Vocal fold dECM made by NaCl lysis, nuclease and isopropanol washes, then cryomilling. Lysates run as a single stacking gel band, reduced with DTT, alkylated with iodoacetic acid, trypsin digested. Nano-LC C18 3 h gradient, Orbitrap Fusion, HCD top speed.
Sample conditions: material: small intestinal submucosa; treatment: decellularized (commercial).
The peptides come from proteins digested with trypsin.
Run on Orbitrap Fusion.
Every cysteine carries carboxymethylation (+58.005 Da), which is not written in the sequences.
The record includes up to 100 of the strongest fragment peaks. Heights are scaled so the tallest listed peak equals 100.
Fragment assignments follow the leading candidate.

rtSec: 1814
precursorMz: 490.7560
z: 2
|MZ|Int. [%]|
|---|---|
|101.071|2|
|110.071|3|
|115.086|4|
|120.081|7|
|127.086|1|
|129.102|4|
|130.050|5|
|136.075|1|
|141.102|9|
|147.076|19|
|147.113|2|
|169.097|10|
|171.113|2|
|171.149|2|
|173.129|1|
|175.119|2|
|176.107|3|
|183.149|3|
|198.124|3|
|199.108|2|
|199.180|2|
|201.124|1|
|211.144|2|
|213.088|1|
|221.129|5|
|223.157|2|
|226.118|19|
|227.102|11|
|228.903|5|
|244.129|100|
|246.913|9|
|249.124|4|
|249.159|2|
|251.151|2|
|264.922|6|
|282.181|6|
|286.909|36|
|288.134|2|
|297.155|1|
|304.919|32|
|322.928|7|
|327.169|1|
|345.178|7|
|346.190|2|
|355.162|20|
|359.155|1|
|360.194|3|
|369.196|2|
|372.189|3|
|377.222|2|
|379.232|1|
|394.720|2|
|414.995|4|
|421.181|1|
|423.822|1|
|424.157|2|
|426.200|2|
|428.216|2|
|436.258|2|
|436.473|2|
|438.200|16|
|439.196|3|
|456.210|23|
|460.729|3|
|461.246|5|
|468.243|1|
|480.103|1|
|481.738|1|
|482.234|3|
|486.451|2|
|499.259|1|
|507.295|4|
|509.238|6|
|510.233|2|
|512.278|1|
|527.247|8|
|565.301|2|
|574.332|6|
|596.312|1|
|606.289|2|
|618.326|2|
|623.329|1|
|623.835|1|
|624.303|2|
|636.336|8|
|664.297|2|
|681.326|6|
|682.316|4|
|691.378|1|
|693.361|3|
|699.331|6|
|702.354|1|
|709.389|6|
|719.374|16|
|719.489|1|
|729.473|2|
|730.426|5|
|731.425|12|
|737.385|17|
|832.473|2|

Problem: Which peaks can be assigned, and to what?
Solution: 147.08 is y1; 244.13 is y2; 345.18 is y3; 699.33 is y6; 169.10 is b2; 282.18 is b3; 379.23 is b4; 507.30 is b5; 636.34 is b6; 737.39 is b7; 130.05 is y1-NH3; 226.12 is y2-H2O; 227.10 is y2-NH3; 327.17 is y3-H2O; 456.21 is y4-H2O; 681.33 is y6-H2O; 618.33 is b6-H2O; 719.37 is b7-H2O; 141.10 is a2; 709.39 is a7; 171.11 is int TP-CO; 183.15 is int PI-CO; 199.11 is int TP; 211.14 is int PI; 355.16 is int PQE; 359.16 is int QET; 436.26 is int PIPQ; 468.24 is int IPQE; 565.30 is int PIPQE; 101.07 is immonium Q

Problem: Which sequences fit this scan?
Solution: {"APIPQETPQ": "99%"}

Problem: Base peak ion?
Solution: The annotation at m/z 244.129 is y2, which stands for the last 2 residues (PQ), charge 1+.